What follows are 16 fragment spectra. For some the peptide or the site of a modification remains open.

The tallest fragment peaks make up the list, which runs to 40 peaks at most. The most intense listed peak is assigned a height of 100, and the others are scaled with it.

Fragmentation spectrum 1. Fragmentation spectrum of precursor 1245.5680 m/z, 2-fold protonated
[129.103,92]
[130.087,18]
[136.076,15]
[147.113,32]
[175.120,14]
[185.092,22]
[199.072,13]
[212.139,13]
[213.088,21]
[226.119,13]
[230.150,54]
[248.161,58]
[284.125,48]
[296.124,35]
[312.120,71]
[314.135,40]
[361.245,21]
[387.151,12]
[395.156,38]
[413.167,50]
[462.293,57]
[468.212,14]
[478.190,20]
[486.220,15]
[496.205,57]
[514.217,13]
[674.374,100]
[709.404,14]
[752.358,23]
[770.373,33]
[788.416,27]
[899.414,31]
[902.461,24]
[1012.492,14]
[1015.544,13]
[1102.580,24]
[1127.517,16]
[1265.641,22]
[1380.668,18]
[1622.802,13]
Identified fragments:
  147.113 y1 +K
  248.161 y2 +T
  361.245 y3 +L
  462.293 y4 +T
  674.374 y6 +PD
  788.416 y7 +N
  902.461 y8 +N
  1015.544 y9 +L
  1102.580 y10 +S
  1265.641 y11 +Y
  1380.668 y12 +D
  1622.802 y14 +EI
  129.103 y1-H2O
  130.087 y1-NH3
  230.150 y2-H2O
  312.120 b3-H3PO4
  413.167 b4-H3PO4
  514.217 b5-H3PO4
  770.373 b7-H3PO4
  899.414 b8-H3PO4
  1012.492 b9-H3PO4
  1127.517 b10-H3PO4
  185.092 PD-CO internal
  213.088 PD internal
  296.124 PDT-H2O internal
  314.135 PDT internal
  486.220 QEID internal
  136.076 imm(Y)
Candidate sequences:
#1 (+42.01)-AS(+79.97)ETTKQEIDYSLNNPDTLTK (confidence 45%)
#2 (+42.01)-ASET(+79.97)TKQEIDYSLNNPDTLTK (confidence 35%)
#3 (+42.01)-ASETT(+79.97)KQEIDYSLNNPDTLTK (confidence 20%)
The doubt is over which residue is modified.

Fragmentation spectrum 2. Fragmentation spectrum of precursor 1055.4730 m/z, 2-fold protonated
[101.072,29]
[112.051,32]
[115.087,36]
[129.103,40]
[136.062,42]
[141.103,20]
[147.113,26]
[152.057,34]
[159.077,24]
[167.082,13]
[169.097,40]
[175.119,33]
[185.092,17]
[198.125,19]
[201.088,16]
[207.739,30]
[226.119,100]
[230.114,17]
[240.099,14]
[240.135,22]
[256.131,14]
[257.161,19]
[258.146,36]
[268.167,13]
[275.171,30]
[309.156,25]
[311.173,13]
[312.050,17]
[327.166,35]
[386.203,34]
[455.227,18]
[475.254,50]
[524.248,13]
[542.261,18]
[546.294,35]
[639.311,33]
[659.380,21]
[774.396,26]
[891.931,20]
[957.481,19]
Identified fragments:
  147.113 y1 +K
  275.171 y2 +Q
  475.254 y4 +AE
  546.294 y5 +A
  659.380 y6 +L
  774.396 y7 +D
  159.077 b2 +SA
  230.114 b3 +A
  327.166 b4 +P
  455.227 b5 +Q
  129.103 y1-H2O
  257.161 y2-H2O
  258.146 y2-NH3
  386.203 y3-H2O
  891.931 y16-H3PO4^2
  309.156 b4-H2O
  240.135 AAP internal
  101.072 imm(Q)
Candidate sequences:
#1 SAAPQTQS(+79.97)QDEIDLAAEQK (confidence 65%)
#2 SAAPQT(+79.97)QSQDEIDLAAEQK (confidence 30%)
The doubt is over which residue is modified.

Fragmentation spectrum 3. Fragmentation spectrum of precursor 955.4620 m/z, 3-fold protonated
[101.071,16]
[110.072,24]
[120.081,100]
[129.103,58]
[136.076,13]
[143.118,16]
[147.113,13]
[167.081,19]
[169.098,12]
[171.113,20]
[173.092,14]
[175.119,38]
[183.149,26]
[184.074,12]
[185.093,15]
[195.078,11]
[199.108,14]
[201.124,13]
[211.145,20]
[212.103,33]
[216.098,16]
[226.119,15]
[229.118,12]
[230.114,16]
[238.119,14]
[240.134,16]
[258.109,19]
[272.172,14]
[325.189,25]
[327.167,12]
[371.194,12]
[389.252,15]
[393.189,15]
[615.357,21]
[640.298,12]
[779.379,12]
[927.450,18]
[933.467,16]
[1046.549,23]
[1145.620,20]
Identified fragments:
  175.119 y1 +R
  389.252 y3 +LT
  258.109 b2 +QE
  371.194 b3 +L
  927.450 y8-CH4SO
  640.298 b6-NH3
  101.071 a1
  230.114 a2
  110.072 imm(H)
Candidate sequences:
#1 QELANTLLKPSTSSS(+79.97)HVNEM(+15.99)PDLTR (confidence 15%)
#2 QELANTLLKPSTSS(+79.97)SHVNEM(+15.99)PDLTR (confidence 10%)
#3 QELANTLLKPS(+79.97)TSSSHVNEM(+15.99)PDLTR (confidence 10%)
#4 QELANTLLKPSTS(+79.97)SSHVNEM(+15.99)PDLTR (confidence 10%)
#5 something else (confidence 55%)
The doubt is over which residue is modified.

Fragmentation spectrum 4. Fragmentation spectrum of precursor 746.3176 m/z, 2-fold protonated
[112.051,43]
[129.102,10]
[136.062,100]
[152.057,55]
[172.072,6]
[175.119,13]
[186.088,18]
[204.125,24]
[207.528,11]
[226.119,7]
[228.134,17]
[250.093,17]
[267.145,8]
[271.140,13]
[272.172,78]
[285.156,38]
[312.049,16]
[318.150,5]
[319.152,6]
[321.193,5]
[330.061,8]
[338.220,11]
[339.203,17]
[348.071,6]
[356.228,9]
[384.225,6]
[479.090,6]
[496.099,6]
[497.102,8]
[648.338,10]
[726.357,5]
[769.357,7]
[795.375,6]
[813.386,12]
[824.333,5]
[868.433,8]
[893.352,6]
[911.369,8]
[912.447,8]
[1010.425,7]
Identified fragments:
  175.119 y1 +R
  272.172 y2 +P
  228.134 b2 +LN
  285.156 b3 +G
  384.225 b4 +V
  824.333 y8-H2O
  911.369 y9-H3PO4
  1010.425 y10-H3PO4
  267.145 b3-H2O
  356.228 a4
  271.140 NGV internal
Candidate sequences:
#1 LNGVVS(+79.97)GSGSTT(+79.97)PR (confidence 35%)
#2 LNGVVSGS(+79.97)GSTT(+79.97)PR (confidence 20%)
#3 LNGVVS(+79.97)GSGS(+79.97)TTPR (confidence 10%)
#4 LNGVVSGSGS(+79.97)TT(+79.97)PR (confidence 5%)
#5 something else (confidence 30%)
The doubt is over which residue is modified.

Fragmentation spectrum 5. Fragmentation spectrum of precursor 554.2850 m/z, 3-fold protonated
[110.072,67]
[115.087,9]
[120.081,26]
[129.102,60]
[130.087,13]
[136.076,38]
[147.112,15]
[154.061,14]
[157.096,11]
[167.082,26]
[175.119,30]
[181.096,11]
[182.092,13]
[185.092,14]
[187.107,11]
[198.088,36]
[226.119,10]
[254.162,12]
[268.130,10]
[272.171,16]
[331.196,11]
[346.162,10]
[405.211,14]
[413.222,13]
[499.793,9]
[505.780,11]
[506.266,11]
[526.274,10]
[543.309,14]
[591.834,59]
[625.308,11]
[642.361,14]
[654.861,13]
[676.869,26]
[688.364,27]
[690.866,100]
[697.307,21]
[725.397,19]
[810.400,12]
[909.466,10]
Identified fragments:
  175.119 y1 +R
  272.171 y2 +P
  499.793 y8^2
  543.309 y9^2 +S
  591.834 y10^2 +P
  642.361 y11^2 +T
  254.162 y2-H2O
  676.869 y12-H3PO4^2
  725.397 y13-H3PO4^2
Candidate sequences:
#1 IPS(+79.97)TPSLSEIQRPR (confidence 90%)
#2 IPST(+79.97)PSLSEIQRPR (confidence 5%)
The doubt is over which residue is modified.
Intensity explained: 23%

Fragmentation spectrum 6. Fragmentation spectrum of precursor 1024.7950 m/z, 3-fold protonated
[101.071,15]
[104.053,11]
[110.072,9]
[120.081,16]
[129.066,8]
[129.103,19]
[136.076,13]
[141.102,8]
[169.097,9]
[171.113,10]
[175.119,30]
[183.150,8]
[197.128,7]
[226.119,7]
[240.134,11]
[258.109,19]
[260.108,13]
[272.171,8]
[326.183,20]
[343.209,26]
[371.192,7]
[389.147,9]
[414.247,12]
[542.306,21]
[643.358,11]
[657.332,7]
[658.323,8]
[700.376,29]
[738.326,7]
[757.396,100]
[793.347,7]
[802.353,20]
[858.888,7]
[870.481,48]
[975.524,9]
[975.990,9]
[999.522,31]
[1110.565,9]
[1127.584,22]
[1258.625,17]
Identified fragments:
  175.119 y1 +R
  343.209 y3 +PA
  414.247 y4 +A
  542.306 y6 +GA
  643.358 y7 +T
  700.376 y8 +G
  757.396 y9 +G
  870.481 y10 +L
  999.522 y11 +E
  1127.584 y12 +Q
  1258.625 y13 +M
  171.113 b2 +IG
  326.183 y3-NH3
  1110.565 y12-NH3
  240.134 b3-H3PO4
  738.326 b15-H3PO4^2
  802.353 b16-H3PO4^2
  129.066 GA internal
  141.102 AP-CO internal
  169.097 AP internal
  258.109 EQ internal
  260.108 MQ internal
  371.192 EQL internal
  389.147 MQE internal
  101.071 imm(Q)
  104.053 imm(M)
  136.076 imm(Y)
Candidate sequences:
#1 IGS(+79.97)SGGGDAVDREYEQLMQELGGTGAAPAR (confidence 60%)
#2 IGSS(+79.97)GGGDAVDREYEQLMQELGGTGAAPAR (confidence 40%)
The doubt is over which residue is modified.

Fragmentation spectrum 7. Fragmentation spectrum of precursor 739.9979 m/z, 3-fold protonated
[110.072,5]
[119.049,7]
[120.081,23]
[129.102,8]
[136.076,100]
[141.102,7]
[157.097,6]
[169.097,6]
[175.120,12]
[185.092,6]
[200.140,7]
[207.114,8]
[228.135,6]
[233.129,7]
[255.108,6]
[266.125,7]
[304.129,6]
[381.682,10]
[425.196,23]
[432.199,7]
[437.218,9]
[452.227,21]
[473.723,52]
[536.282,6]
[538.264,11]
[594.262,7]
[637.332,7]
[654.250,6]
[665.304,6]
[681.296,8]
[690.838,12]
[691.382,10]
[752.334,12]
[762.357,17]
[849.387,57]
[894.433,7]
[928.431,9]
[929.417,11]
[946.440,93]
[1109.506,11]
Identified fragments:
  175.120 y1 +R
  452.227 y3 +NY
  681.296 y5 +ND
  752.334 y6 +A
  849.387 y7 +P
  425.196 y7^2
  946.440 y8 +P
  473.723 y8^2
  654.250 b6
  928.431 y8-H2O
  929.417 y8-NH3
  129.102 GV-CO internal
  141.102 PA-CO internal
  157.097 GV internal
  169.097 PA internal
  200.140 NI-CO internal
  228.135 NI internal
  136.076 imm(Y)
Candidate sequences:
#1 TS(+79.97)SANIVEAGVYPPANDNYR (confidence 35%)
#2 TSS(+79.97)ANIVEAGVYPPANDNYR (confidence 30%)
#3 T(+79.97)SSANIVEAGVYPPANDNYR (confidence 20%)
The doubt is over which residue is modified.

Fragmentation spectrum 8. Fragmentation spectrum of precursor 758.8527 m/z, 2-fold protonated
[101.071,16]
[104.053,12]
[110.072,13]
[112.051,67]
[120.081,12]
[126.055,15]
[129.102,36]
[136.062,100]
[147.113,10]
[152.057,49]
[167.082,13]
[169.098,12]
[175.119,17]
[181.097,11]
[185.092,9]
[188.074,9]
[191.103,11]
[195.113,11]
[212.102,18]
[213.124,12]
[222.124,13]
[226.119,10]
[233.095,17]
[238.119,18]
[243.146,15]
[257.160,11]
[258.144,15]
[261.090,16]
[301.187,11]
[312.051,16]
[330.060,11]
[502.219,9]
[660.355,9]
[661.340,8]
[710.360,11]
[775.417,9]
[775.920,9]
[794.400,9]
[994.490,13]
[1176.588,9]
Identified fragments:
  175.119 y1 +R
  794.400 y8
  994.490 y10 +AE
  243.146 b2 +KN
  1176.588 y12-H3PO4
  226.119 b2-NH3
Candidate sequences:
#1 KNS(+79.97)IAESTATTTGR (confidence 90%)
Intensity explained: 11%

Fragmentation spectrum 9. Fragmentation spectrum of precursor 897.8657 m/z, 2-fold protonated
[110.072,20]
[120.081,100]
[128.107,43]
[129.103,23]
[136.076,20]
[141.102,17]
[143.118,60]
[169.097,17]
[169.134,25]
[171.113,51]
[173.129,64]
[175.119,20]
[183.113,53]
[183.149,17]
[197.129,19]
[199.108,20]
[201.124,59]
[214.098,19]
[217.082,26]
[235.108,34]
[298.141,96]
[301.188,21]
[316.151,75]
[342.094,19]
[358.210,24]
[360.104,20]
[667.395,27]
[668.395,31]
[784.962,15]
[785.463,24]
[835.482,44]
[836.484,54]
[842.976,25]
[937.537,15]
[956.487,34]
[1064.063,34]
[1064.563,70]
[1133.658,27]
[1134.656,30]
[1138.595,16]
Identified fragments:
  301.188 y3 +PGK
  358.210 y4 +G
  171.113 b2 +AV
  129.103 y1-H2O
  143.118 a2
  120.081 imm(F)
Candidate sequences:
#1 AVEDDIFS(+79.97)ELS(+79.97)AGPGK (confidence 60%)
#2 something else (confidence 40%)

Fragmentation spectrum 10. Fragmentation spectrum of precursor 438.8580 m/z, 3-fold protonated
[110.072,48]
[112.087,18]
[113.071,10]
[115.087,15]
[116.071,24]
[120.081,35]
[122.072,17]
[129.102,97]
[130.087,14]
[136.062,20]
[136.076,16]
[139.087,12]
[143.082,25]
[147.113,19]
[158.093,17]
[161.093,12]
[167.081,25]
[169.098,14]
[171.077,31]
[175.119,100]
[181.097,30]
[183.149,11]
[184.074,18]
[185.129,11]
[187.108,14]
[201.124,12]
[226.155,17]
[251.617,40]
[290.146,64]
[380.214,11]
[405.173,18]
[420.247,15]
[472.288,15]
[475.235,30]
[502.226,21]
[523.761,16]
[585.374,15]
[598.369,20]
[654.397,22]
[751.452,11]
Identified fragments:
  175.119 y1 +R
  290.146 y2 +D
  405.173 y3 +D
  502.226 y4 +P
  251.617 y4^2
  475.235 y8^2
  523.761 y9^2 +P
  158.093 y1-NH3
  171.077 b2-H3PO4
  110.072 imm(H)
  112.087 imm(R-NH3)
Candidate sequences:
#1 ST(+79.97)PPRGHPDDR (confidence 60%)
#2 S(+79.97)TPPRGHPDDR (confidence 35%)
The doubt is over which residue is modified.

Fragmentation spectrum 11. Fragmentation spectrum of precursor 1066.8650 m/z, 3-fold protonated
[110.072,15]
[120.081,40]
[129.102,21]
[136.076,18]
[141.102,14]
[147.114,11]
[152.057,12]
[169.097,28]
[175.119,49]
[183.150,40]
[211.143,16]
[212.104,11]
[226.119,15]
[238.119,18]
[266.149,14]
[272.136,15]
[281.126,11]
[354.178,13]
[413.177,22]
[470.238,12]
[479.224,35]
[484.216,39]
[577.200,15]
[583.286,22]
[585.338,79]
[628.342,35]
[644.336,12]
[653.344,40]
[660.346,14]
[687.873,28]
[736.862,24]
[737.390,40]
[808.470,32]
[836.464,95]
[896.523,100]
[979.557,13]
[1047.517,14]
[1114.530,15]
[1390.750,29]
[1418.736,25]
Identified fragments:
  175.119 y1 +R
  585.338 y5
  896.523 y8 +PTL
  272.136 b2 +RD
  470.238 b4 +PT
  737.390 b7 +PAV
  836.464 b8 +V
  660.346 b13^2
  1418.736 b14 +V
  979.557 y9-H3PO4
  736.862 y14-H3PO4^2
  808.470 a8
  1390.750 a14
  141.102 PA-CO internal
  169.097 PA internal
  183.150 PI-CO internal
  211.143 PI internal
  413.177 PSNN internal
  484.216 PSNNA internal
  583.286 PSNNAV internal
Candidate sequences:
#1 RDPTPAVVPSNNAVPIPS(+79.97)GTAT(+79.97)PTLPVVDR (confidence 55%)
#2 RDPTPAVVPSNNAVPIPSGT(+79.97)AT(+79.97)PTLPVVDR (confidence 30%)
The doubt is over which residue is modified.

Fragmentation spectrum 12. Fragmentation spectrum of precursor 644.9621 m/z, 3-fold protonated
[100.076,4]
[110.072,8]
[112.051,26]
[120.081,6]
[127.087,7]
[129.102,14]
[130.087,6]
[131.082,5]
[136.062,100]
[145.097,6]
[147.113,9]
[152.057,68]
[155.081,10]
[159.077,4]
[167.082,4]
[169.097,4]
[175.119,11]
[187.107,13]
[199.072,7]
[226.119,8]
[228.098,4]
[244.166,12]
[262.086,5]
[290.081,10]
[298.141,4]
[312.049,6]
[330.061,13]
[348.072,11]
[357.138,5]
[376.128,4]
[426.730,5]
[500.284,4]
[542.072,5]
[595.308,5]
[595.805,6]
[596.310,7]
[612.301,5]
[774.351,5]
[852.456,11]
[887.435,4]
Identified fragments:
  147.113 y1 +K
  852.456 y8
  426.730 y8^2
  159.077 b2 +SA
  129.102 y1-H2O
  130.087 y1-NH3
  228.098 b3-H3PO4
  357.138 b4-H3PO4
  131.082 a2
  612.301 p-H3PO4^3
  110.072 imm(H)
Candidate sequences:
#1 SAS(+79.97)EVQEGAAAPHEAVATK (confidence 75%)
#2 S(+79.97)ASEVQEGAAAPHEAVATK (confidence 15%)
The doubt is over which residue is modified.

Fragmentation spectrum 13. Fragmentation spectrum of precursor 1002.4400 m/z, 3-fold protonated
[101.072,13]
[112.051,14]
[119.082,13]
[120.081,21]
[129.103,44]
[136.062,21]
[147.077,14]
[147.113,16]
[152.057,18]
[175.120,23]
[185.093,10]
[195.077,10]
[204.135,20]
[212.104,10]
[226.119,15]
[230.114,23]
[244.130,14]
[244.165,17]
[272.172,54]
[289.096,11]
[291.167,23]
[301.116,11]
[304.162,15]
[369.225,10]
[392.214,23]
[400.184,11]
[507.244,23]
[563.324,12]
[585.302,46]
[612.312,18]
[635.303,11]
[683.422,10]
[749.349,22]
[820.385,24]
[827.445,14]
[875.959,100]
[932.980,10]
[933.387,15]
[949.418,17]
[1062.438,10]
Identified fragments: -
Candidate sequences: unidentified

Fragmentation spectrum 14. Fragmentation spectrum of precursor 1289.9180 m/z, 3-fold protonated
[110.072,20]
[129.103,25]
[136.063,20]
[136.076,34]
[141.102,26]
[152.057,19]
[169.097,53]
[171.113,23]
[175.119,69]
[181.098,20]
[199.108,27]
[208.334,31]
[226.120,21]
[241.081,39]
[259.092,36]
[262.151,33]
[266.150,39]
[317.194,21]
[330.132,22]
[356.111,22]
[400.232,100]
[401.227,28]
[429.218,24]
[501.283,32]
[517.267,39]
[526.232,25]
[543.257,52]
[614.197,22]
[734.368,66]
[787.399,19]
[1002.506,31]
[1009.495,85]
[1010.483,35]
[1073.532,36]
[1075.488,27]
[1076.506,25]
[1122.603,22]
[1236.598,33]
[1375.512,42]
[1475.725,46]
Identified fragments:
  175.119 y1 +R
  400.232 y3 +PQ
  501.283 y4 +T
  787.399 y7 +NTA
  1002.506 y9 +NT
  1073.532 y10 +A
  1236.598 y11 +Y
  1475.725 y14 +PAA
  1009.495 y19^2
  226.120 GAP internal
  266.150 PPA internal
  543.257 PPAYN internal
  136.076 imm(Y)
Candidate sequences:
#1 YGAPTS(+79.97)PTYAPTPTTYTPPAYNPAAYANTNTATPQR (confidence 35%)
#2 YGAPTSPTYAPT(+79.97)PTTYTPPAYNPAAYANTNTATPQR (confidence 15%)
#3 YGAPTSPTYAPTPTTY(+79.97)TPPAYNPAAYANTNTATPQR (confidence 5%)
#4 YGAPTSPT(+79.97)YAPTPTTYTPPAYNPAAYANTNTATPQR (confidence 5%)
#5 something else (confidence 40%)
The doubt is over which residue is modified.

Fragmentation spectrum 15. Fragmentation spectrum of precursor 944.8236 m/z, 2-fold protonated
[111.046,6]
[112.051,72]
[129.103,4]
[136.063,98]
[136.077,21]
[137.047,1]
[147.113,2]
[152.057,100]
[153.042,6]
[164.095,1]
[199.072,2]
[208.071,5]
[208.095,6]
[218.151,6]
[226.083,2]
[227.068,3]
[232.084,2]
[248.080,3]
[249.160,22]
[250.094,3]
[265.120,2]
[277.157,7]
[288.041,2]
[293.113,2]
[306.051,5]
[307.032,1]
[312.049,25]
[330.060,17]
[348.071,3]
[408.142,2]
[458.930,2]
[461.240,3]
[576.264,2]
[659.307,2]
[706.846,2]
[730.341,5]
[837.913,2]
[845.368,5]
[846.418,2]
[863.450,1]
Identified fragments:
  147.113 y1 +K
  218.151 y2 +A
  461.240 y4 +NE
  576.264 y5 +D
  277.157 b2 +LY
  129.103 y1-H2O
  659.307 y6-H3PO4
  730.341 y7-H3PO4
  845.368 y8-H3PO4
  249.160 a2
  136.077 imm(Y)
Candidate sequences:
#1 LYEDES(+79.97)EDAT(+79.97)DNEAK (confidence 98%)
Intensity explained: 17%

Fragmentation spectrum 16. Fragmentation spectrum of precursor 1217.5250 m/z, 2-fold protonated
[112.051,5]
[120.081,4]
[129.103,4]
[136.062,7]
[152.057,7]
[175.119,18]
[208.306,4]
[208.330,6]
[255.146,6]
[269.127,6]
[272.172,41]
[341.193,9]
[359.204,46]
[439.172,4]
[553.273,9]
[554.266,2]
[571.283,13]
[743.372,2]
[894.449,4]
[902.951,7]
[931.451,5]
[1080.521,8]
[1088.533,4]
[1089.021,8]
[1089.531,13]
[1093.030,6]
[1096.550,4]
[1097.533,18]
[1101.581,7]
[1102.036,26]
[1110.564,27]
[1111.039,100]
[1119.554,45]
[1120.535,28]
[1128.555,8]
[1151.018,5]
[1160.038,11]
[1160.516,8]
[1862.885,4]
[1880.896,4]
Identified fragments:
  175.119 y1 +R
  272.172 y2 +P
  359.204 y3 +S
  571.283 y5 +PD
  743.372 y7 +AT
  931.451 y9 +ST
  255.146 y2-NH3
  341.193 y3-H2O
  553.273 y5-H2O
  1097.533 y11-H3PO4
  269.127 b3-H2O
  120.081 imm(F)
Candidate sequences:
#1 QGTFPGNLSRT(+79.97)PS(+79.97)STATPDSPR (confidence 30%)
#2 QGT(+79.97)FPGNLSRTPS(+79.97)STATPDSPR (confidence 15%)
#3 QGT(+79.97)FPGNLSRT(+79.97)PSSTATPDSPR (confidence 10%)
#4 QGTFPGNLS(+79.97)RTPS(+79.97)STATPDSPR (confidence 5%)
#5 something else (confidence 40%)
The doubt is over which residue is modified.

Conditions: Source species: Neurospora crassa. Proteolytic enzyme: trypsin. Spectra from Q Exactive.